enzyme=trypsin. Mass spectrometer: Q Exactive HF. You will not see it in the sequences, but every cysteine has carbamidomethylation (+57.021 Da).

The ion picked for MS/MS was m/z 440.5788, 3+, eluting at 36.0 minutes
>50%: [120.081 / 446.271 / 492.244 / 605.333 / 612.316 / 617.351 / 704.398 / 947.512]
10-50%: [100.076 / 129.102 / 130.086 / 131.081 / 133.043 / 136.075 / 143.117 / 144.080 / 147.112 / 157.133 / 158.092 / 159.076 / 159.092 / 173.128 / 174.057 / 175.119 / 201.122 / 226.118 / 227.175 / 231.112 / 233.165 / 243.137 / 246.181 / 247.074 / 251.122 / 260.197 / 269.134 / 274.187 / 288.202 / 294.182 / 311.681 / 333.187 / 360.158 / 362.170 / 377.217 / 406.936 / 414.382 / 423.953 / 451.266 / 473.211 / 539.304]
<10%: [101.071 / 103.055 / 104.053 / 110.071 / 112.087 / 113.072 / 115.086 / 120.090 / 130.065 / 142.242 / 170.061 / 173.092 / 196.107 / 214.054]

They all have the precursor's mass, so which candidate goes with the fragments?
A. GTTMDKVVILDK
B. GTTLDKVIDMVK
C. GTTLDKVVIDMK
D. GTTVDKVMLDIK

B, peptide GTTLDKVIDMVK. Matched fragment ions of the b and y series: 2 for A, 8 for B, 5 for C and 3 for D.

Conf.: high
Annotated peaks:
- immonium M, 104.053
- y1-H2O, 129.102
- y1-NH3, 130.086
- a2, 131.081
- y1, 147.112
- b2, 159.076
- y2, 246.181
- IDM internal, 360.158
- y3, 377.217
- y4, 492.244
- y5, 605.333
- y6, 704.398
- y8, 947.512